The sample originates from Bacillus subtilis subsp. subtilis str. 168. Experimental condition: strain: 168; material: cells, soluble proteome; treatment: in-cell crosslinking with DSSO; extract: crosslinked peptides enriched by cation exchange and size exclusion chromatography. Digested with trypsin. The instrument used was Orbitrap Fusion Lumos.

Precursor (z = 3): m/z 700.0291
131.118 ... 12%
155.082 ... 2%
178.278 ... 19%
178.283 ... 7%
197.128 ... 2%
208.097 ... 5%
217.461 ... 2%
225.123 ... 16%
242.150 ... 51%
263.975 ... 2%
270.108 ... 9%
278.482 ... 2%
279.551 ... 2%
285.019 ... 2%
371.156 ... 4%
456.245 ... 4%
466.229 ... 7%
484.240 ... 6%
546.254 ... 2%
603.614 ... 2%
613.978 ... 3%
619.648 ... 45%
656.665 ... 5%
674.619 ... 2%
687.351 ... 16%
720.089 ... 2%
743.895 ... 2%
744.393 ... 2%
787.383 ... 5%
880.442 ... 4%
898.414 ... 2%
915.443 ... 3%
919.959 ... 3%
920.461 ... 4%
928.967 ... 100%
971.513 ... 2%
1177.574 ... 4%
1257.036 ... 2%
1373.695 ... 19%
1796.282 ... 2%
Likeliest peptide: LQPGDTLPVYVQHNQNFK
Estimated probability: 90%
Theoretical neutral mass: 2097.0643 Da
Error: +0.5 ppm
Matched intensity: 78%
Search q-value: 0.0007
Labelled peaks: 928.967 y16(2+); 242.150 b2; 619.648 y16(3+); 1373.695 y11; 225.123 b2-17; 687.351 y11(2+); 270.108 int(PGD); 484.240 int(PGDTL); 787.383 y6; 920.461 y16-17(2+); 371.156 int(PGDT); 880.442 y15(2+); 1177.574 y9; 919.959 y16-18(2+); 915.443 y7; 898.414 y7-17; 744.393 y12(2+) 13C; 197.128 int(PV); 743.895 y12(2+); 155.082 int(PG)